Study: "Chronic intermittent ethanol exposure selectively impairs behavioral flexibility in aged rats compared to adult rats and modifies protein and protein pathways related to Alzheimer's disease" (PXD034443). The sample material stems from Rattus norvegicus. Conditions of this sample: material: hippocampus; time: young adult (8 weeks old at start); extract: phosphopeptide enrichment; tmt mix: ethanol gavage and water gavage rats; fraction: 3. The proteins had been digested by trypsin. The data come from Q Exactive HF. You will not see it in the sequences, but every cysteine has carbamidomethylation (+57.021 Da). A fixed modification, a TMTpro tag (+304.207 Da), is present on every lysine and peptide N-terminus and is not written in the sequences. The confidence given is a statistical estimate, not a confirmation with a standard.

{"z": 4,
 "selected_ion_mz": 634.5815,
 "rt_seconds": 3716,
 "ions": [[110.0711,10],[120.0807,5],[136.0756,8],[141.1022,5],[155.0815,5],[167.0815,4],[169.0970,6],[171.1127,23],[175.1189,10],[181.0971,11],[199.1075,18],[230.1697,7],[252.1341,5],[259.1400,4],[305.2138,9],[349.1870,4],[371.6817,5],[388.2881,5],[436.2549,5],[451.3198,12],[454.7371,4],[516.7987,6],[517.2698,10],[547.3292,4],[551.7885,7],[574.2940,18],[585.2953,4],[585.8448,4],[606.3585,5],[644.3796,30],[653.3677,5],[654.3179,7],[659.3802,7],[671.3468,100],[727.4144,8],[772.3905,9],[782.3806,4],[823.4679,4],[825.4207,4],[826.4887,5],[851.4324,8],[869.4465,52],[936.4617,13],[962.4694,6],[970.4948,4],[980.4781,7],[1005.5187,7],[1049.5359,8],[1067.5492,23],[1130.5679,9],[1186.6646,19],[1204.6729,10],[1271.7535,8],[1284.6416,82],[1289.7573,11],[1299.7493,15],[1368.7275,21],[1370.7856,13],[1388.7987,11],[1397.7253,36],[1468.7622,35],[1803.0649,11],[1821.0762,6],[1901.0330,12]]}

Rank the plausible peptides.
{"NRS[Phospho]PPPPPGIAPTPTPGPSSAR": "99%"}

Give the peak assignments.
175.12,y1
517.27,y5
259.14,y5 2+
574.29,y6
671.35,y7
772.39,y8
869.45,y9
970.49,y10
1067.55,y11
371.68,b3 2+
936.46,b5
1130.57,b7
1284.64,b9
1397.73,b10
1468.76,b11
654.32,y7-NH3
851.43,y9-H2O
1049.54,y11-H2O
644.38,b3-H3PO4
516.80,b7-H3PO4 2+
1186.66,b9-H3PO4
1299.75,b10-H3PO4
1370.79,b11-H3PO4
825.42,b13-NH3 2+
141.10,int(AP-CO)
155.08,int(PG)
169.10,int(AP)
171.11,int(GI)
181.10,int(PT-H2O)
199.11,int(PT)
252.13,int(PPG)
349.19,int(PPPG)
436.25,int(PPGIA)
305.21,cleaved tag

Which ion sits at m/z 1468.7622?
The m/z 1468.7622 peak is b11, meaning the first 11 residues (NRSPPPPPGIA), charge 1+.